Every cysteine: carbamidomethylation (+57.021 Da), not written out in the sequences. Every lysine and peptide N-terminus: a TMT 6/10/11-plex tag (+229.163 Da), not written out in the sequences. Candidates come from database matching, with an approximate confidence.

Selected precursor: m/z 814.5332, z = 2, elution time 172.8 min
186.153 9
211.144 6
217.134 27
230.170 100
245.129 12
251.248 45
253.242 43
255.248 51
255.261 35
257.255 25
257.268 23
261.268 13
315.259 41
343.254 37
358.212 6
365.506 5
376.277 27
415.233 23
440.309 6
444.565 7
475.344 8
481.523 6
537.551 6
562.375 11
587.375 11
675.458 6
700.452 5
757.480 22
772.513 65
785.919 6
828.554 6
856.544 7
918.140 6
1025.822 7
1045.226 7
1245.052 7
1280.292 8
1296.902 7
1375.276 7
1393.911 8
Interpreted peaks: 230.170 -> cleaved tag, 315.259 -> a1+, 343.254 -> b1+, 358.212 -> internal-PFL, 376.277 -> y1+, 415.233 -> internal-PFLG, 440.309 -> b2+, 475.344 -> y2+, 562.375 -> y3+, 587.375 -> b3+, 675.458 -> y4+, 700.452 -> b4+, 757.480 -> b5+, 772.513 -> y5+, 828.554 -> a6+, 856.544 -> b6+
Proposed sequence: LPFLGVPLSVK, probability 0.99
Mods: only the fixed ones
Mass error: +2.5 ppm
Share of listed intensity explained: 50%
Cleavages seen: 10 of 10
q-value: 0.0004
Protein match: Fatty acid amide hydrolase 2b (A0A3Q2D1K6)
Residues: 119-129
Protein's organism: Cyprinodon variegatus
Precursor neutral mass: 1627.052 Da
Residues the ladder does not order: none

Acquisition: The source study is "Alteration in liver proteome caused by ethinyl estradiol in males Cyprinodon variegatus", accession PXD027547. In terms of species, the sample is from Cyprinodon variegatus. The peptides come from proteins digested with trypsin. Measurements were performed with LTQ Orbitrap Elite as the instrument.